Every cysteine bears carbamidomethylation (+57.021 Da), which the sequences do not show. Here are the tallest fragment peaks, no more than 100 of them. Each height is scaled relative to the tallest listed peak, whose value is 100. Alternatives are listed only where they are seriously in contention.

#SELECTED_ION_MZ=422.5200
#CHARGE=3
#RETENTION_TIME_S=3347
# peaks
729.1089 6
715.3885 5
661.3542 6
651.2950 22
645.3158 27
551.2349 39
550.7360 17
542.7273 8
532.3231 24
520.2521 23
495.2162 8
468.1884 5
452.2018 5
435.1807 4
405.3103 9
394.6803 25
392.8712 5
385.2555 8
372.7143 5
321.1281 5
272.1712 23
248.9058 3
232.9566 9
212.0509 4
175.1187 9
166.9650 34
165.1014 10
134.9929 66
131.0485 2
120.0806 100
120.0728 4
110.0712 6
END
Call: FQSNHMDMVR via the M+1 peak - leaning, 75%; or FQ[+0.9840]SNHMDMVR - doubtful, 10%
From protein: 5-formyltetrahydrofolate cyclo-ligase (MTHFS, P49914)
Location: 85-94
Taxon: Homo sapiens
Peak identities (top candidate): 175.1187 (y1), 520.2521 (y4), 651.2950 (y5), 394.6803 (y6^2), 495.2162 (y8^2), 550.7360 (y9-17^2), 110.0712 (Imm-H), 120.0806 (Imm-F), 551.2349 (y9-17^2 iso1)

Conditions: Biological source: Homo sapiens. For digestion, trypsin was used. Acquired with HCD fragmentation.